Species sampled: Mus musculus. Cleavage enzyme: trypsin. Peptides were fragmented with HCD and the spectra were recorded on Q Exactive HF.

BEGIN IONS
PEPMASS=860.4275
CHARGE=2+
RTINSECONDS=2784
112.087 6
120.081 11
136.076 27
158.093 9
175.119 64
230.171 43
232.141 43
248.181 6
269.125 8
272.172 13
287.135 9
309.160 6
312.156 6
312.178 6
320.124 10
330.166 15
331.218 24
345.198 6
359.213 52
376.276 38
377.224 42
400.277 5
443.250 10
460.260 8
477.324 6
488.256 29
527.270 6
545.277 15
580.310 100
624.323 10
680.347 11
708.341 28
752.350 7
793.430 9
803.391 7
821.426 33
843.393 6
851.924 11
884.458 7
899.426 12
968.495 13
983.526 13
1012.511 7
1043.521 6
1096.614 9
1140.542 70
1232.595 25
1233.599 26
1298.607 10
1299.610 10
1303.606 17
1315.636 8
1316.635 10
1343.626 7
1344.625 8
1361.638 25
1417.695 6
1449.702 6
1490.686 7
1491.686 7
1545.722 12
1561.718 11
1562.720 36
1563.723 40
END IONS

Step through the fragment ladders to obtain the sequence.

Taking the precursor at m/z 860.4275 with its charge of 2+, we get a neutral mass of 1718.840 Da.

y ions read from the C-terminal end; the starting point is water plus a proton (19.018):
y1 175.119: +156.101 = R
y? 580.310: +405.191 = an unresolved gap
y? 899.426: +319.116 = an unresolved gap
y? 1012.511: +113.085 = L/I
y? 1232.595: +220.084 = possibly G + Y
y? 1361.638: +129.043 = a mass that would fit E
The whole peptide (MH+) lies 358.21 above the last y ion, matching E with the terminal +229.16

b series, read from the N-terminus, beginning at a proton (1.007):
b1 359.213: +358.206 = E with the terminal +229.16
b2 488.256: +129.043 = a mass that would fit E
b3 545.277: +57.021 = G
b4 708.341: +163.064 = Y
b5 821.426: +113.085 = L/I
b6 968.495: +147.069 = F
b8 1140.542: +172.047 = possibly D + G
b9 1303.606: +163.064 = Y
b11 1545.722: +242.116 = possibly E + L/I, or N + Q
Delta mass, final b ion to full peptide (MH+ minus water): 156.12 = R

From these steps alone: (+229.16)-E[gap 129.043]GYLF[gap 172.047]Y[gap 242.116]R. Read L as L or I.

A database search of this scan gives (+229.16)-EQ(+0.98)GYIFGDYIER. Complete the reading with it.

Q(+0.98) weighs 129.043, for the gap of 129.043.
GD weighs 172.048, for the gap of 172.047.
IE weighs 242.127, for the gap of 242.116.
Its calculated mass is 1718.835 Da, and the precursor gives 1718.840.

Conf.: secure
Peak assignments: Imm-R-NH3 (112.087); Imm-F (120.081); Imm-Y (136.076); y1-NH3 (158.093); y1 (175.119); whole tag (230.171); y2-NH3 (287.135); int FGD (320.124); a1 (331.218); b1 (359.213); a2 (460.260); b2 (488.256); b3-H2O (527.270); b3 (545.277); y4 (580.310); a4 (680.347); b4 (708.341); a5 (793.430); b5 (821.426); y7 (899.426); b6 (968.495); y8 (1012.511); b8 (1140.542); y10 (1232.595); y10 isotope (1233.599); b9 (1303.606); y11-H2O (1343.626); y11-H2O isotope (1344.625); y11 (1361.638); b11 (1545.722)